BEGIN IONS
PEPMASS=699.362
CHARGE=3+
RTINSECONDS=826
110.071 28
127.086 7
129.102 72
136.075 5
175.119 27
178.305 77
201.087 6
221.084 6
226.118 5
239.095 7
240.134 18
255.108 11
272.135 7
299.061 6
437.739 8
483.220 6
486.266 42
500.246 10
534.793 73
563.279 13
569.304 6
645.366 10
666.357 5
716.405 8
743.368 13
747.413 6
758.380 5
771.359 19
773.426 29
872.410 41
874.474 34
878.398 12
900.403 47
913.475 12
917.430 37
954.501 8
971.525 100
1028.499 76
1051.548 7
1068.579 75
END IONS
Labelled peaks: {"y1 +R": 175.119, "y5": 645.366, "y6 +A": 716.405, "y7 +G": 773.426, "y8 +T": 874.474, "y8²⁺": 437.739, "y9 +P": 971.525, "y9²⁺": 486.266, "y10 +P": 1068.579, "y10²⁺": 534.793, "b2 +DR": 272.135, "b4 +VE": 500.246, "b7 +AEA": 771.359, "b8 +E": 900.403, "b9 +K": 1028.499, "b10²⁺ +P": 563.279, "y9-NH3": 954.501, "y10-NH3": 1051.548, "b2-NH3": 255.108, "b4-NH3": 483.220, "a7": 743.368, "a8": 872.410, "int(EA)": 201.087, "int(PTGANK)": 569.304}
Peptide: DRVEAEAEKPPTGANKVER
Certainty: confident, 99%
Share of listed intensity explained: 69% | Bond coverage: 11 of 18 | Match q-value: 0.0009 | From protein: protein-glutamine gamma-glutamyltransferase (O3P69_015979, A0AAW0T978) | Species: Scylla paramamosain | Order not fixed by the main ion series: D1-R2, V3-E4, A5-A7, N15-E18

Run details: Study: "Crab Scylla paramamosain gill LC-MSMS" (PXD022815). The sample analysed here came from Scylla paramamosain. Digested with trypsin. The peptide ions were fragmented by HCD; the mass spectrometer was Orbitrap Fusion Lumos.